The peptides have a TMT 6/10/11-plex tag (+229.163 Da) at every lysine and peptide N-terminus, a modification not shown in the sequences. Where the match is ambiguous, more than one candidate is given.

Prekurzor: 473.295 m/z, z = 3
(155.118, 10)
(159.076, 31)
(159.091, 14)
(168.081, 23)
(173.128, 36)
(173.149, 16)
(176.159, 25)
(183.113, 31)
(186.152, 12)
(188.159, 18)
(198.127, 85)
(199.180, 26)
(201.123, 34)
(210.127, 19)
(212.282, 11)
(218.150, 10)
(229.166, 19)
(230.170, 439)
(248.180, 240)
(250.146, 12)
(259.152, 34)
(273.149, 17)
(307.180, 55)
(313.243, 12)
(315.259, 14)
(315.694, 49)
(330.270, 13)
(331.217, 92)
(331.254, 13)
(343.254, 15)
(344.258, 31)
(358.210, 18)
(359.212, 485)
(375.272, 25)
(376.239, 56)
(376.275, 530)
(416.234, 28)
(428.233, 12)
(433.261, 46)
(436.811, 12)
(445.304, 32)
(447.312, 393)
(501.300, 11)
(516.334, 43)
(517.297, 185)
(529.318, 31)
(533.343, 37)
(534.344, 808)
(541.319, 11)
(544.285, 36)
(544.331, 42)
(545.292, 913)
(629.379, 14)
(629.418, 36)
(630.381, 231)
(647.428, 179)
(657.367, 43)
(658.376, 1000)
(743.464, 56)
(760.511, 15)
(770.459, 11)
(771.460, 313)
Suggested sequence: EWLLLSAK, 99%
Mods: only the fixed ones; Chemical formula: C62[13C]8H114N12[15N]2O16; Theoretical neutral mass: 1416.8746 Da; Backbone bonds with an ion: 7 of 7; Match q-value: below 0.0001; Neutral mass: 1416.863 Da
Interpreted peaks: 159.076 [int. SA], 159.091 [W immonium], 173.128 [int. LS-CO], 183.113 [int. LS-H2O], 201.123 [int. LS], 230.170 [tag ion], 331.217 [a1], 359.212 [b1], 376.275 [y1], 447.312 [y2], 516.334 [y3-H2O], 517.297 [a2], 534.344 [y3], 545.292 [b2], 629.418 [y4-H2O], 630.381 [a3], 647.428 [y4], 658.376 [b3], 743.464 [a4], 760.511 [y5], 771.460 [b4]

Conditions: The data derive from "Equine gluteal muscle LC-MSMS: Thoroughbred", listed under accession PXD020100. The sample was obtained from Equus caballus. Snap-frozen gluteus medius lysed in RIPA with protease inhibitors, FASP trypsin digestion, TMT11 labelling, fractionation, 125 min PepMap RSLC nanoLC, Q Exactive HF-X, top-20 HCD (120k MS1, 45k MS2). Conditions of this sample: strain: Thoroughbred; material: gluteus medius muscle; mixed groups: 5 RER-susceptible and 5 control horses in one TMT11 multiplex. Proteins were subjected to digestion with trypsin.